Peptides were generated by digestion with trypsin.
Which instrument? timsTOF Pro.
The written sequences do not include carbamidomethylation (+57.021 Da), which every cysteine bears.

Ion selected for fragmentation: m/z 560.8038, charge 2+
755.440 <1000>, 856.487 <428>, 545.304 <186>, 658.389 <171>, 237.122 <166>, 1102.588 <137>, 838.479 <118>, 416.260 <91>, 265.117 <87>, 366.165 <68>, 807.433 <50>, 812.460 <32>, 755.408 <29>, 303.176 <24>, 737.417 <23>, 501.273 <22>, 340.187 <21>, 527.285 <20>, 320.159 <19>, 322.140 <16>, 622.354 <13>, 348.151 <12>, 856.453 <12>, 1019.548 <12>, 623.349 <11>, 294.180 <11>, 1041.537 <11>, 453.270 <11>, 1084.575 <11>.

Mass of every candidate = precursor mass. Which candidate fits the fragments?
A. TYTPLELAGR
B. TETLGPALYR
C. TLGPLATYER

TYTPLELAGR (A).

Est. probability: 99%
Peaks accounted for: y7 755.440, y8 856.487, y5 545.304, y6 658.389, a2 237.122, y8-H2O 838.479, y4 416.260, b2 265.117, b3 366.165, y3 303.176, y9-H2O 2+ 501.273, int(PLE) 340.187, b3-H2O 348.151, y9 1019.548, int(PLEL) 453.270